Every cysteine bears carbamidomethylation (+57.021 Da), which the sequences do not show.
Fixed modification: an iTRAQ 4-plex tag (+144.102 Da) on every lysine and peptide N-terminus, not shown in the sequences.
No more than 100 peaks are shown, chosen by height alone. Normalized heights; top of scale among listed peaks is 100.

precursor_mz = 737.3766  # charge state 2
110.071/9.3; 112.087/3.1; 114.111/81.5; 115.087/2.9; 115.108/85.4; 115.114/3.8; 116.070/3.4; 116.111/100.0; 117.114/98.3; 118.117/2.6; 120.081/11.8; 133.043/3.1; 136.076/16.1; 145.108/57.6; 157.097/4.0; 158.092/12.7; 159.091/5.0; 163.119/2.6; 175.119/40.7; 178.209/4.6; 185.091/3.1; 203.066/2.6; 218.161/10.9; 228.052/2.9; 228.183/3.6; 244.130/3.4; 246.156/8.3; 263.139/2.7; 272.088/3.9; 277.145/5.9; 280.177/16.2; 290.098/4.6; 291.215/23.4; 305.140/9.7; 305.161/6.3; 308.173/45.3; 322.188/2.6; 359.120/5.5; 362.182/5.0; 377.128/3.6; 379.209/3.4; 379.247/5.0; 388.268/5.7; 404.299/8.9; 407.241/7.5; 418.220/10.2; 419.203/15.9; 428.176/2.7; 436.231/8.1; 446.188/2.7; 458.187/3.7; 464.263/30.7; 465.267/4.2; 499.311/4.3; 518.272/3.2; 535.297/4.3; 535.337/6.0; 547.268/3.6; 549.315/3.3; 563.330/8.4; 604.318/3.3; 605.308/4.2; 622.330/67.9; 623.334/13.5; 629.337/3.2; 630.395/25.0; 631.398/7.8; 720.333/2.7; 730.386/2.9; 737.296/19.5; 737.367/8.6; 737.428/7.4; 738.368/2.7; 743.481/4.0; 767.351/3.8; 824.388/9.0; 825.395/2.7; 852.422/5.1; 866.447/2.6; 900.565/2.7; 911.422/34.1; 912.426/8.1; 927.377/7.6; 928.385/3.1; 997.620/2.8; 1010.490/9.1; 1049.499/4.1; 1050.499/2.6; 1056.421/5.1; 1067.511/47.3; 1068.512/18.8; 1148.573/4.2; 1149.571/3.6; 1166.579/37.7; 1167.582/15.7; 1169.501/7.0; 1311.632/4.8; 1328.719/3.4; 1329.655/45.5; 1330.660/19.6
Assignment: YVGVSSDSVGGFR
Match probability: 99%
Modifications: only the fixed ones; Elemental formula: C62[13C]3H100N17[15N]O21; Theoretical neutral mass: 1472.7381 Da; Mass error: +0.3 ppm; Share of listed intensity explained: 75%; Cleavages seen: 11 of 12; Protein's organism: Mus musculus; Neutral mass: 1472.739 Da
Peak assignments: 112.087 -> R-NH3 immonium; 114.111 -> reporter; 115.108 -> reporter; 115.114 -> reporter; 116.111 -> reporter; 117.114 -> reporter; 118.117 -> reporter 13C; 120.081 -> F immonium; 136.076 -> Y immonium; 145.108 -> tag ion; 157.097 -> internal VG; 158.092 -> y1-NH3; 175.119 -> y1; 203.066 -> internal SD; 244.130 -> internal GVS; 272.088 -> internal SSD-H2O; 280.177 -> a1; 290.098 -> internal SSD; 305.161 -> y2-NH3; 308.173 -> b1; 322.188 -> y2; 362.182 -> y3-NH3; 377.128 -> internal SSDS; 379.209 -> y3; 379.247 -> a2; 407.241 -> b2; 418.220 -> y4-H2O; 419.203 -> y4-NH3; 436.231 -> y4; 464.263 -> b3; 465.267 -> b3 13C; 518.272 -> y5-NH3; 535.297 -> y5; 535.337 -> a4; 563.330 -> b4; 604.318 -> y6-H2O; 605.308 -> y6-NH3; 622.330 -> y6; 623.334 -> y6 13C; 720.333 -> y7-NH3; 824.388 -> y8; 825.395 -> y8 13C; 852.422 -> b7; 911.422 -> y9; 912.426 -> y9 13C; 1010.490 -> y10; 1049.499 -> y11-H2O; 1050.499 -> y11-H2O 13C; 1067.511 -> y11; 1068.512 -> y11 13C; 1148.573 -> y12-H2O; 1149.571 -> y12-H2O 13C; 1166.579 -> y12; 1167.582 -> y12 13C

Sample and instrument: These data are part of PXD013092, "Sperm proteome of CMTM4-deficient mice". Origin (species): Mus musculus. Sample details: material: sperm; itraq mix: Cmtm4 knockout and wild type. The digestion used trypsin. Note that the instrument was Q Exactive.